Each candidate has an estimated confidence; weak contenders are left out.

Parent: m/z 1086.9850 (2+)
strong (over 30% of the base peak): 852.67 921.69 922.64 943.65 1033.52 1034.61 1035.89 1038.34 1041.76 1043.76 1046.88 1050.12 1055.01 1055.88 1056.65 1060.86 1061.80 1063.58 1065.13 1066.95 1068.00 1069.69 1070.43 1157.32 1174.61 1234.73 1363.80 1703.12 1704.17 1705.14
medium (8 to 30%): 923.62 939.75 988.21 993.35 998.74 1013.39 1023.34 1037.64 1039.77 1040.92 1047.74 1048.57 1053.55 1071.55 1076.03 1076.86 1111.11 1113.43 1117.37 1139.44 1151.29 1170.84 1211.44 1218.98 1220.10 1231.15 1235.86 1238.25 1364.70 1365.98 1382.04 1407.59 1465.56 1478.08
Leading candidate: unknown
Precursor neutral mass: 2171.955 Da

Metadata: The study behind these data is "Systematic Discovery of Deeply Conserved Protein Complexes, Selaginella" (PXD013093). Origin (species): Selaginella moellendorffii. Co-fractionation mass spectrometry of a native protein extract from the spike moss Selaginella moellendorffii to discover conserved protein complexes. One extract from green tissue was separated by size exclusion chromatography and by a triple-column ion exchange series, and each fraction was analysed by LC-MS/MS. The sample: run type: fraction series; material: green tissue; extract: native protein extract, size exclusion chromatography; fraction: SEC fraction 26. Digestion was done with trypsin. Measured on Orbitrap Fusion Lumos. Fragments were measured at unit resolution, so match them within 0.5 m/z.